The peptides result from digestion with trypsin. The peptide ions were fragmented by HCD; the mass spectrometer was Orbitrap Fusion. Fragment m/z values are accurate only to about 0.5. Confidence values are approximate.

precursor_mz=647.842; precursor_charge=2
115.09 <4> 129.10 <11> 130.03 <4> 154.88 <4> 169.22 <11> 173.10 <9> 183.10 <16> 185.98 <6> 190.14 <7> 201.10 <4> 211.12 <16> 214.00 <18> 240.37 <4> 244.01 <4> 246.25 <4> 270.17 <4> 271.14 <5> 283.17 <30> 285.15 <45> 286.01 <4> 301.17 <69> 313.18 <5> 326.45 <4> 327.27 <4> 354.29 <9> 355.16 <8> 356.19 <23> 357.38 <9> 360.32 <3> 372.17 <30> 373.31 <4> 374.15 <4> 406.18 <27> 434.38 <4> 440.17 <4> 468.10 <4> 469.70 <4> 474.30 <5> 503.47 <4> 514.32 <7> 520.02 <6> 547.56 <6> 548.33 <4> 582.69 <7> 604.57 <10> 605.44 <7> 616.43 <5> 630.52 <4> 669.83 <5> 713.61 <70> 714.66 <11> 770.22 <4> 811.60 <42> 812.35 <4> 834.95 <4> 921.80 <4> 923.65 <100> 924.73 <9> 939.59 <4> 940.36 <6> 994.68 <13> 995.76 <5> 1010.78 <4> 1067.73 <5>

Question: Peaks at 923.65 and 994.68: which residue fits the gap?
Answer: They sit 71.03 apart, and that matches alanine (A) (residue mass 71.04).

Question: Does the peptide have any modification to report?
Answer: No modifications to list.

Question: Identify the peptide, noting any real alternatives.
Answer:
* DGQAPLPLEQAR: confident, 99%

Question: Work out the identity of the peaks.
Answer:
b2	173.10
y2	246.25
b3-H2O	283.17
b3	301.17
b4-H2O	354.29
b4	372.17
b4 13C	373.31
y4	503.47
y5	616.43
y6	713.61
y6 13C	714.66
y8	923.65
y8 13C	924.73
y9	994.68
y9 13C	995.76

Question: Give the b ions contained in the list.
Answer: b2, b3 and b4.

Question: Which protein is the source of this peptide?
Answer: Phosphoglycolate phosphatase (TK0001_3577, A0A2N9AS69), residues 42 to 53 (other genes whose proteins hold it: 1).

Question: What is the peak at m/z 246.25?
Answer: The ion observed at m/z 246.25 is y2. It represents the last 2 residues (AR), charge 1+.